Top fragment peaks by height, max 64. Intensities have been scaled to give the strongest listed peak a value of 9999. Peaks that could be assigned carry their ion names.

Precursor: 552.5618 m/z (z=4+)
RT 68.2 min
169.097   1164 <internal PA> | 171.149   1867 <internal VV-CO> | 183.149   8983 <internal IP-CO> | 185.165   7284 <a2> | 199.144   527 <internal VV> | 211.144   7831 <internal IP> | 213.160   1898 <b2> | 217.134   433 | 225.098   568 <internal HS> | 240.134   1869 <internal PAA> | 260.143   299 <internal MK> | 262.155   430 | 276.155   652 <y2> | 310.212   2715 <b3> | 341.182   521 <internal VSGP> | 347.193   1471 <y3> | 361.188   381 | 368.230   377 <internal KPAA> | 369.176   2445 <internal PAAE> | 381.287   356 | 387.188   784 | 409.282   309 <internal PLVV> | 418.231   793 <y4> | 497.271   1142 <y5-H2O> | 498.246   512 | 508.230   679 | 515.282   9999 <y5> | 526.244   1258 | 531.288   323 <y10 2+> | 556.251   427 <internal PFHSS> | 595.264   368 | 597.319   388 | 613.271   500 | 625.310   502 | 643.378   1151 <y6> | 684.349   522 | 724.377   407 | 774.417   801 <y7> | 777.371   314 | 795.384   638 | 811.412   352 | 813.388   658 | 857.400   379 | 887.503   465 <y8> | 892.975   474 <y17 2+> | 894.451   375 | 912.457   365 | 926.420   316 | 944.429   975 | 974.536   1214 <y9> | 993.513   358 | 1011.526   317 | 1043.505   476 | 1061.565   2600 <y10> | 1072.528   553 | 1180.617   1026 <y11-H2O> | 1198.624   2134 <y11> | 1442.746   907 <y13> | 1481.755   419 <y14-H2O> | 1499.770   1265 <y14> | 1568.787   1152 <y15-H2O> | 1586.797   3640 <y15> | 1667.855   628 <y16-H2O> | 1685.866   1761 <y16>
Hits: {"VIPLVVSGPFHSSLMKPAAEK": 0.99}
PTMs: none | Theoretical neutral mass: 2206.2184 Da | Intensity explained: 84% | Bonds covered: 17 of 20 | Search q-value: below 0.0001 | Organism: Priestia megaterium | Residues the ladder does not order: V1-I2, P9-F10, E20-K21

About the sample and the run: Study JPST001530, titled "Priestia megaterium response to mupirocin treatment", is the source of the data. Material from Priestia megaterium NBRC 15308 = ATCC 14581 was analysed. Proteomic analysis of Priestia megaterium cells on a Q Exactive mass spectrometer. Sample conditions: strain: NBRC 15308 (ATCC 14581). Digested with trypsin. Analysis was carried out on Q Exactive.